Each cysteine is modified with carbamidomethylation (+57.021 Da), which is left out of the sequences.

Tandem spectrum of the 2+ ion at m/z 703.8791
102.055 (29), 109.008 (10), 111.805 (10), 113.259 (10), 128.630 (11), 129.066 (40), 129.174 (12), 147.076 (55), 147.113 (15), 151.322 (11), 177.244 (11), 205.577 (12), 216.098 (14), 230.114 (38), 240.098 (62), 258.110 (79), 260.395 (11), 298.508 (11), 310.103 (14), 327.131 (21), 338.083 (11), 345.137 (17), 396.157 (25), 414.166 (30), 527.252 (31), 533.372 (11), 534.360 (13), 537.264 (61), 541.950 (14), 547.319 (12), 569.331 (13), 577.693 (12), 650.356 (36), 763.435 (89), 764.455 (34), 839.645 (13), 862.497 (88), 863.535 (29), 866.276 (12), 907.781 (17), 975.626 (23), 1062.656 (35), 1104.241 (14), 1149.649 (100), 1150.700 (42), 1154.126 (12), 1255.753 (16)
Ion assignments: 102.055 [a1]; 147.113 [y1]; 216.098 [QS internal]; 230.114 [a2]; 240.098 [b2-H2O]; 258.110 [b2]; 327.131 [b3-H2O]; 345.137 [b3]; 414.166 [b4-H2O]; 527.252 [b5-H2O]; 537.264 [y5]; 650.356 [y6]; 763.435 [y7]; 862.497 [y8]; 1149.649 [y11]
Assignment: (ac)-SQSSLVLIGDAFK (0.99)
Modifications: acetylation on the N-terminus
Elemental formula: C63H103N15O21
Monoisotopic mass: 1405.7453 Da
Precursor error: -1.2 ppm
Explained intensity: 55%
Bonds covered: 7 of 12
Source protein: Myomesin-2 (MYOM2, P54296)
Position in protein: 1099-1111
Species: Homo sapiens

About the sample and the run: The sample was sourced from Homo sapiens. Protease used: trypsin. Fragmentation type: HCD.